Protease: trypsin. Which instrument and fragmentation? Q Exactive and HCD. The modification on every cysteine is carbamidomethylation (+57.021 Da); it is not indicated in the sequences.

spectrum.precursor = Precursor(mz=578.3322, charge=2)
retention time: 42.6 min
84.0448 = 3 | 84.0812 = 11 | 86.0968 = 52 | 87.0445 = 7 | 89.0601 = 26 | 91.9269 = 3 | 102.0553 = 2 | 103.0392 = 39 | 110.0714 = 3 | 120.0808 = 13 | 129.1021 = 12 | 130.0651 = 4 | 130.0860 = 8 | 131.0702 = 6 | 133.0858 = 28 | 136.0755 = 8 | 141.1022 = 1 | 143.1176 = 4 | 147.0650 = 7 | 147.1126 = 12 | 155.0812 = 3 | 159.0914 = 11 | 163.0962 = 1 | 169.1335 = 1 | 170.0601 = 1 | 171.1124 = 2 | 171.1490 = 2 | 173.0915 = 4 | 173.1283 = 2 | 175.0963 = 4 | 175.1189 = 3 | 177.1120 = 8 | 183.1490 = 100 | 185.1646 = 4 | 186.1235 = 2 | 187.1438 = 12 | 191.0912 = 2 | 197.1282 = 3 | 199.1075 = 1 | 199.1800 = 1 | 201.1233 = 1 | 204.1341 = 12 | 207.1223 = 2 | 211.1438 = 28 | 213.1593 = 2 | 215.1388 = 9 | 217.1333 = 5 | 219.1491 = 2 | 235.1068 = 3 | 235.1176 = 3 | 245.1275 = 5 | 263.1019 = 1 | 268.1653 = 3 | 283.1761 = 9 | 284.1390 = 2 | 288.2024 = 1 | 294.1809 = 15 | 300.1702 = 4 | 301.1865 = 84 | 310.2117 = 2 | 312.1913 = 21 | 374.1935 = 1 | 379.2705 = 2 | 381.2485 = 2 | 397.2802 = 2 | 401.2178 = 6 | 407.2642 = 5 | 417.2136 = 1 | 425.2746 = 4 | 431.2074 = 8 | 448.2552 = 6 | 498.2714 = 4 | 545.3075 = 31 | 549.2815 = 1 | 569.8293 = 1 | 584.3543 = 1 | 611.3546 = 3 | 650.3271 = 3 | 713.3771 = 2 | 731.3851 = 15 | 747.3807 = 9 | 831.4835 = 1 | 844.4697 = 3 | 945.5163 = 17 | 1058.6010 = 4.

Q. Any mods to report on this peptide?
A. No, nothing to report.

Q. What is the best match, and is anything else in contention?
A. PITIWPFPGK (99%)

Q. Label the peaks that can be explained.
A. 84.0812 (K-NH3 immonium), 86.0968 (L/I immonium), 120.0808 (F immonium), 129.1021 (y1-H2O), 130.0860 (y1-NH3), 147.1126 (y1), 155.0812 (int PG), 159.0914 (W immonium), 183.1490 (a2), 186.1235 (y2-H2O), 187.1438 (int IT-CO), 197.1282 (int IT-H2O), 204.1341 (y2), 211.1438 (b2), 215.1388 (int IT), 217.1333 (int PF-CO), 245.1275 (int PF), 283.1761 (y3-H2O), 284.1390 (int WP), 294.1809 (b3-H2O), 300.1702 (int IW), 301.1865 (y3), 312.1913 (b3), 397.2802 (a4), 401.2178 (int TIW), 407.2642 (b4-H2O), 425.2746 (b4), 431.2074 (int WPF), 448.2552 (y4), 498.2714 (int TIWP), 545.3075 (y5), 611.3546 (b5), 731.3851 (y6), 844.4697 (y7), 945.5163 (y8), 1058.6010 (y9)

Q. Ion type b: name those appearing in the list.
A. b2, b3, b4 and b5.